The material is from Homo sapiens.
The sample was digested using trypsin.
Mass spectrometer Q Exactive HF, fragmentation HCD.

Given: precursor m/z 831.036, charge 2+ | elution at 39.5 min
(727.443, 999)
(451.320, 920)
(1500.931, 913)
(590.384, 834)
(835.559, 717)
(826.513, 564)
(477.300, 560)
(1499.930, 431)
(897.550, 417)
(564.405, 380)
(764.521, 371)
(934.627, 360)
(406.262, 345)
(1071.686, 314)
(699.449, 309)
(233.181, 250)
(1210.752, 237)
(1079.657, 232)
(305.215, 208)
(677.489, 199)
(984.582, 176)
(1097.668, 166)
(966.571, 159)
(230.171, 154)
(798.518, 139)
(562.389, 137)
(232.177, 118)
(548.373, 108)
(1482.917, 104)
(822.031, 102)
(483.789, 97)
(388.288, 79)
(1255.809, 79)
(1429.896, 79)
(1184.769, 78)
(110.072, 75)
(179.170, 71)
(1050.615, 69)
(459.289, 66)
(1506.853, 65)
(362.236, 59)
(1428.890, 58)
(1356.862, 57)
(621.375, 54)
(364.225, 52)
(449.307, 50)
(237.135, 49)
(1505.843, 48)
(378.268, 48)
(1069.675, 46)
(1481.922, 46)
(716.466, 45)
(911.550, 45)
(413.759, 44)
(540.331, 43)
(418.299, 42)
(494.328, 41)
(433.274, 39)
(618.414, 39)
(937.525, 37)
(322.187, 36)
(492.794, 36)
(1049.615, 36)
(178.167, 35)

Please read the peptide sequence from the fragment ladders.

For precursor m/z 831.036 and charge 2+: neutral mass 1660.057 Da.

Start at 19.018 (water plus a proton) and follow the y series from the C-terminus:
y1 451.320: +432.302 = K(+304.21)
y2 564.405: +113.085 = L/I
y3 677.489: +113.084 = L/I
y4 764.521: +87.032 = S
y5 835.559: +71.038 = A
y6 934.627: +99.068 = V
y7 1071.686: +137.059 = H
y8 1184.769: +113.083 = L/I
y9 1255.809: +71.040 = A
Gap between the last y ion and the whole peptide (MH+): 405.26 = T with the terminal +304.21

b series (read from the N-terminus; start 1.007, a proton):
b1 406.262: +405.255 = T with the terminal +304.21
b2 477.300: +71.038 = A
b3 590.384: +113.084 = L/I
b4 727.443: +137.059 = H
b5 826.513: +99.070 = V
b6 897.550: +71.037 = A
b7 984.582: +87.032 = S
b8 1097.668: +113.086 = L/I
b9 1210.752: +113.084 = L/I
Last b ion to whole peptide (MH+, less water): 432.30 = K(+304.21)

Match: [+304.2071]-TALHVASLIK[+304.2071], calculated mass 1660.053 Da. The steps do not tell L from I, so the letters chosen there are not shown by the ladders.

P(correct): 0.99
Annotated peaks: b4 at 727.44, y1 at 451.32, b3 at 590.38, y5 at 835.56, b5 at 826.51, b2 at 477.30, b6 at 897.55, y2 at 564.41, y4 at 764.52, y6 at 934.63, b1 at 406.26, y7 at 1071.69, a4 at 699.45, b9 at 1210.75, b8-H2O at 1079.66, tag ion at 305.22, y3 at 677.49, b7 at 984.58, b8 at 1097.67, b7-H2O at 966.57, a5 at 798.52, a3 at 562.39, parent-H2O^2 at 822.03, b7-H2O^2 at 483.79, y9 at 1255.81, y8 at 1184.77, Imm-H at 110.07, b2-H2O at 459.29, a2 at 449.31, internal HV at 237.14, a1 at 378.27, a8 at 1069.68, b5^2 at 413.76, b8-H2O^2 at 540.33, internal ALH at 322.19, b7^2 at 492.79